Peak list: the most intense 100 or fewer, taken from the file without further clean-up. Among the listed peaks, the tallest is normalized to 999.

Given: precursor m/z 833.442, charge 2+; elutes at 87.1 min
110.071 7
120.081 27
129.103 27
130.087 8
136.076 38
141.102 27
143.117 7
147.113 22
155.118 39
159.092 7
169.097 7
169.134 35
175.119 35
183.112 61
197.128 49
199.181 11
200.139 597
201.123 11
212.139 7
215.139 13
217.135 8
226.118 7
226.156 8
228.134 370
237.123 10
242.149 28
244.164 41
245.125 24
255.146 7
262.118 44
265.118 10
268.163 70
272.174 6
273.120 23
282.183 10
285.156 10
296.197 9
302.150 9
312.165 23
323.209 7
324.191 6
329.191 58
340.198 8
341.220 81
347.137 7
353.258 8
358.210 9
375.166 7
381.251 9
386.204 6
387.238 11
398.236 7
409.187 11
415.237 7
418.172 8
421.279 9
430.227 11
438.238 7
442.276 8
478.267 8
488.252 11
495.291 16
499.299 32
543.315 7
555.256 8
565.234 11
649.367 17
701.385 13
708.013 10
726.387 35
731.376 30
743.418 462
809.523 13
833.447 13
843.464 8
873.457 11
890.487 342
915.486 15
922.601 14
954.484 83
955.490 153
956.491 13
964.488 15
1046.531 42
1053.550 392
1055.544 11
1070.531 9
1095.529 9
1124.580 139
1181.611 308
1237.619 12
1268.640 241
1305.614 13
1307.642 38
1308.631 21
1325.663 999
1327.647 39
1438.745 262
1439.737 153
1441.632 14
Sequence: NIIGSGAYFPFGIGPR
Estimated probability: 99%
Formula: C79H116N20O20
Calculated monoisotopic mass: 1664.8675 Da
Explained intensity: 79%
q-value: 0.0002
Taxon: Apis mellifera
Order not shown by the fragments: N1-I2, P10-F11
Peak identities:
120.081,immonium F
136.076,immonium Y
175.119,y(1)
200.139,a(2)
228.134,b(2)
255.146,y(2)-NH3
268.163,internal-IGP
272.174,y(2)
273.120,internal-GSGA
302.150,internal-PFG
312.165,y(3)-NH3
323.209,b(3)-H2O
324.191,b(3)-NH3
329.191,y(3)
341.220,b(3)
398.236,b(4)
442.276,y(4)
499.299,y(5)
555.256,internal-YFPF
726.387,y(7)-NH3
743.418,y(7)
873.457,y(8)-NH3
890.487,y(8)
1053.550,y(9)
1124.580,y(10)
1181.611,y(11)
1268.640,y(12)
1307.642,y(13)-H2O
1325.663,y(13)
1438.745,y(14)
1439.737,y(14) isotope

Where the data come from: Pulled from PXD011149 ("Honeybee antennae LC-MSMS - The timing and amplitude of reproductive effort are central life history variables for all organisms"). The sample was sourced from Apis mellifera. Protease for the digest: trypsin. Source instrument: Q Exactive.